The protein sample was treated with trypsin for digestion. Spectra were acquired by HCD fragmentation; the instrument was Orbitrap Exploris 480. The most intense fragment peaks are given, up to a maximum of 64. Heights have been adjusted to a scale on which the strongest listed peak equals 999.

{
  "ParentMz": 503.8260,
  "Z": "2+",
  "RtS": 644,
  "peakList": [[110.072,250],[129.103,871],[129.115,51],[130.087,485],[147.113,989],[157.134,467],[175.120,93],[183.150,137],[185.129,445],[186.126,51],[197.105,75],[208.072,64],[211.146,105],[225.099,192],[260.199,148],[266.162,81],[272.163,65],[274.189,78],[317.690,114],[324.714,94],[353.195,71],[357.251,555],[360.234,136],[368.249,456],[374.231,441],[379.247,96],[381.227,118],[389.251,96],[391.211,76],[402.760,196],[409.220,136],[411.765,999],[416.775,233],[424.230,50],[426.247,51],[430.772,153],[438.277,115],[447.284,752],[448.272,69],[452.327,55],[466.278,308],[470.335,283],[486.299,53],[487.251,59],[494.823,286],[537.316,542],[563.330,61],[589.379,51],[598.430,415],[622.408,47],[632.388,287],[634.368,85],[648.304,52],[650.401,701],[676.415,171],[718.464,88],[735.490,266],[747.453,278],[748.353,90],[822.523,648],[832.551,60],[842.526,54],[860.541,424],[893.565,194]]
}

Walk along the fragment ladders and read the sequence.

Precursor m/z 503.8260, charge 2+, neutral mass 1005.637 Da.

y ladder, read from the C-terminal end, beginning with water plus a proton (19.018):
y1 147.113: +128.095 = K
y2 260.199: +113.086 = L/I
y3 357.251: +97.052 = P
y4 470.335: +113.084 = L/I
y5 598.430: +128.095 = K
y6 735.490: +137.060 = H
y7 822.523: +87.033 = S
y8 893.565: +71.042 = A
Going from the last y ion to the whole peptide (MH+): 113.08 = L/I

Take a proton (1.007) as the start and read the b series from the N-terminus:
b2 185.129: +184.122 = a mass that would fit A + L/I
b3 272.163: +87.034 = S
b4 409.220: +137.057 = H
b5 537.316: +128.096 = K
b6 650.401: +113.085 = L/I
b7 747.453: +97.052 = P
b8 860.541: +113.088 = L/I
MH+ less water exceeds the last b ion by 128.09, corresponding to K

LASHKLPIK, calculated mass 1005.634 Da, is the peptide that was matched. The masses do not tell L from I, so that choice is not read from the ladders.

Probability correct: 0.99
Fragment ions:
- immonium H, 110.07
- y1-H2O, 129.10
- y1-NH3, 130.09
- y1, 147.11
- a2, 157.13
- internal LP-CO, 183.15
- b2, 185.13
- internal SH-CO, 197.11
- internal LP, 211.15
- internal SH, 225.10
- y2, 260.20
- internal HK, 266.16
- b3, 272.16
- internal SHK, 353.20
- y3, 357.25
- y6^2, 368.25
- b7^2, 374.23
- internal HKL, 379.25
- a4, 381.23
- b4-H2O, 391.21
- y7-H2O^2, 402.76
- b4, 409.22
- y7^2, 411.77
- internal ASHK, 424.23
- b8^2, 430.77
- y8-H2O^2, 438.28
- y8^2, 447.28
- y4-H2O, 452.33
- internal SHKL, 466.28
- y4, 470.34
- prec-H2O^2, 494.82
- b5, 537.32
- y5, 598.43
- a6, 622.41
- b6-H2O, 632.39
- b6, 650.40
- y6-NH3, 718.46
- y6, 735.49
- b7, 747.45
- y7, 822.52
- b8-H2O, 842.53
- b8, 860.54
- y8, 893.57